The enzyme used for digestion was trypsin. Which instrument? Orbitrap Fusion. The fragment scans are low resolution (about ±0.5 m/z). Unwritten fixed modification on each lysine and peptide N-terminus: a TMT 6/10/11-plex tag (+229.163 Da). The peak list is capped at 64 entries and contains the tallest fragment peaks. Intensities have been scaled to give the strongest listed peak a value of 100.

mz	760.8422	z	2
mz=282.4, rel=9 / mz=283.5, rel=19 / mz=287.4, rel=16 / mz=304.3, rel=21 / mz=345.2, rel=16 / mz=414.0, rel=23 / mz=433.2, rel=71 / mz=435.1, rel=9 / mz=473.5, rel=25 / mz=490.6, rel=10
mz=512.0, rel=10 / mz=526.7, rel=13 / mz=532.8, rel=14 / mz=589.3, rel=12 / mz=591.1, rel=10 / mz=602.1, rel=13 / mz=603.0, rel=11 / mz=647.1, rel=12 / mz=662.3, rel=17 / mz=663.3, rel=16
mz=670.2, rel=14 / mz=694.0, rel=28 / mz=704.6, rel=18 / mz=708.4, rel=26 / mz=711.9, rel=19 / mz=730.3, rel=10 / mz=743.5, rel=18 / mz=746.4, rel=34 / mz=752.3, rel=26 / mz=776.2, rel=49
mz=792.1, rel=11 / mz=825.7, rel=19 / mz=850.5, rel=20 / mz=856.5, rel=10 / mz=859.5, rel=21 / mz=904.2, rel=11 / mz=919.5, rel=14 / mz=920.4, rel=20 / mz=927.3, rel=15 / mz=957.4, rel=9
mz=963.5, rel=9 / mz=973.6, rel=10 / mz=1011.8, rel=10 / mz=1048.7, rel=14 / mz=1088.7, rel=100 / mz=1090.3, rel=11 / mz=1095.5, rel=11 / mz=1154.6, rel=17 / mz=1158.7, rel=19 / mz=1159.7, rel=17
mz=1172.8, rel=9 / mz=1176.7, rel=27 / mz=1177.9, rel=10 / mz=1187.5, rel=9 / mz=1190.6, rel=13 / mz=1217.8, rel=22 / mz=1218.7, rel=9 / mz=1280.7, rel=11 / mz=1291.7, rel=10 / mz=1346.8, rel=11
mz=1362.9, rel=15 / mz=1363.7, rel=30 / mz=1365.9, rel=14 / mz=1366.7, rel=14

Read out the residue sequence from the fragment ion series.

The precursor, m/z 760.8422 with charge state 2+, has neutral mass 1519.670 Da.

Stepping through the y ions from the C-terminus, beginning from water plus a proton (19.018):
y2 304.3: +285.3 = possibly E + R, or V + W
y3 433.2: +128.9 = E
y5 662.3: +229.1 = possibly D + N, or Q + T
y? 919.5: +257.2 = possibly A + W, or E + Q, or R + T
y? 1048.7: +129.2 = E
y? 1176.7: +128.0 = Q
Last y ion to whole peptide (MH+): 344.0 = D with the terminal +229.16

From a start of one proton (1.007), the b ions read from the N-terminal end:
b1 345.2: +344.2 = D with the terminal +229.16
b2 473.5: +128.3 = Q
b? 730.3: +256.8 = possibly A + W, or E + Q, or R + T
b? 859.5: +129.2 = E
b? 973.6: +114.1 = N
b? 1088.7: +115.1 = D
b? 1217.8: +129.1 = E
b? 1346.8: +129.0 = E
MH+ minus water minus the last b ion: 155.9 = R

Given the precursor mass, the b ion at 730.3 and the y ion at 919.5 break bonds that are 128.1 apart: possibly Q, or A + G

So far the sequence reads DQE<128.1>ENDEER, with masses in place of the unread parts.

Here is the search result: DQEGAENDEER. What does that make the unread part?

- GA: calculated 128.059, observed 128.1
Calculated mass 1519.659 Da; observed 1519.670 Da.

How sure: very high, 99%
Ions assigned:
  304.3 y2
  433.2 y3
  662.3 y5
  919.5 y8
  1048.7 y9
  1176.7 y10
  345.2 b1
  473.5 b2
  730.3 b5
  859.5 b6
  973.6 b7
  1088.7 b8
  1217.8 b9
  1346.8 b10
  752.3 precursor-H2O^2+
  1218.7 b9 isotope